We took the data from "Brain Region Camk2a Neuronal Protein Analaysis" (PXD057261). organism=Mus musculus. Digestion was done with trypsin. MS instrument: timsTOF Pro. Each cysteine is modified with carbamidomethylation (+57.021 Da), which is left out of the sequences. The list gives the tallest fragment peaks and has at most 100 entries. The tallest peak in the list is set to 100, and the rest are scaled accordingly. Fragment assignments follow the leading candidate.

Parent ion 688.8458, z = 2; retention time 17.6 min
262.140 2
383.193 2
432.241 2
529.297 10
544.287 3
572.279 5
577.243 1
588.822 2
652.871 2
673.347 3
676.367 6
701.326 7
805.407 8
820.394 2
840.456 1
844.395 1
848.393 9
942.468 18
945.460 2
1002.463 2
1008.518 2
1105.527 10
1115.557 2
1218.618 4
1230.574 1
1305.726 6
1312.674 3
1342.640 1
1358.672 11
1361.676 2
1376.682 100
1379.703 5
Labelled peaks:
262.14: y2
432.24: y4
529.30: y5
676.37: y6
805.41: y7
942.47: y8
1105.53: y9
1218.62: y10
572.28: b5
701.33: b6
848.39: b7
945.46: b8
1002.46: b9
1115.56: b10
1230.57: b11
544.29: a5
820.39: a7
1376.68: prec
383.19: internal-PGLD
577.24: internal-YHEF
Top candidate: ASLYHEFPGLDK
Confidence: 99%
Not ruled out: nothing close
Formula: C64H93N15O19
Monoisotopic mass: 1375.6772 Da
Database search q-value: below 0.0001
Taxon: Mus musculus
Order taken from the database: A1-S2